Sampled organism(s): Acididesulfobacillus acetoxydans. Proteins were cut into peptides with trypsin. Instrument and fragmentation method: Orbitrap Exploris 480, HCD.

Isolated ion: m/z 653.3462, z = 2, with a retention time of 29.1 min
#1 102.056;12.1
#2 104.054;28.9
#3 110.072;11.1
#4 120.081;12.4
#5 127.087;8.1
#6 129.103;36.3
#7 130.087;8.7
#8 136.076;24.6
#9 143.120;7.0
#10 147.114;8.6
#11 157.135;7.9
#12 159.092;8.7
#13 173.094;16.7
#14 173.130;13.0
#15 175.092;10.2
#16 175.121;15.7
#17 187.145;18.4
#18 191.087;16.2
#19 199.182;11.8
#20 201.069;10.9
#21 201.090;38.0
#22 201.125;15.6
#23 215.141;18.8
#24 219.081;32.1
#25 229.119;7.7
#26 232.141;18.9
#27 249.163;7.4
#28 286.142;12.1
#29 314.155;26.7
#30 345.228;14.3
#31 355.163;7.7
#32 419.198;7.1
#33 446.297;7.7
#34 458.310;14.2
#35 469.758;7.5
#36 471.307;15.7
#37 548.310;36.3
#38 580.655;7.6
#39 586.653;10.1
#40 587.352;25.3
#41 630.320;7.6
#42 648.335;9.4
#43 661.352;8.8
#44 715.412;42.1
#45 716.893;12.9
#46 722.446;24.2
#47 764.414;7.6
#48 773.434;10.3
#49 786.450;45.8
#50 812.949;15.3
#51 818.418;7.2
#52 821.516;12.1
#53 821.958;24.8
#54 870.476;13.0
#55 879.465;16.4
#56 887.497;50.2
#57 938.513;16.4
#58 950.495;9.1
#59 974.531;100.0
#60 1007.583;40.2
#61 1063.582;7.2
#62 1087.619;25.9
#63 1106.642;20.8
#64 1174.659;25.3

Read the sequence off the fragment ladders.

The precursor at m/z 653.3462 with charge 2+ has a neutral mass of 1304.678 Da.

Reading the y ions from the C-terminus, with water plus a proton (19.018) as the start:
y1 175.121: +156.103 = R
y2 232.141: +57.020 = G
y3 345.228: +113.087 = L/I
y4 458.310: +113.082 = L/I
y5 587.352: +129.042 = E
y6 715.412: +128.060 = Q
y7 786.450: +71.038 = A
y8 887.497: +101.047 = T
y9 974.531: +87.034 = S
y10 1087.619: +113.088 = L/I
y11 1174.659: +87.040 = S
How far from the last y ion to MH+? 131.03 = M

b ions read from the N-terminal end; the starting point is a proton (1.007):
b2 219.081: +218.074 = a gap consistent with A + M(+15.99), or M + S
b4 419.198: +200.117 = a gap consistent with L/I + S, or T + V

We match the spectrum to MSLSTAQELLGR, calculated mass 1304.676 Da. Note that the steps do not separate L from I.

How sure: 99%
Peak labels:
102.056 imm. E
104.054 imm. M
173.094 internal TA
173.130 internal SL-CO
175.121 y_1
191.087 a_2
201.069 b_2-H2O
201.125 internal SL
219.081 b_2
232.141 y_2
314.155 b_3-H2O
345.228 y_3
419.198 b_4
458.310 y_4
587.352 y_5
715.412 y_6
786.450 y_7
870.476 y_8-NH3
887.497 y_8
974.531 y_9
1087.619 y_10
1174.659 y_11
Likely also present: AEVGEVYLVVTK, charge 2, m/z 653.87; its peaks: y_1 147.114, b_2 201.090, y_4 446.297, y_6 722.446, y_7 821.516, y_9 1007.583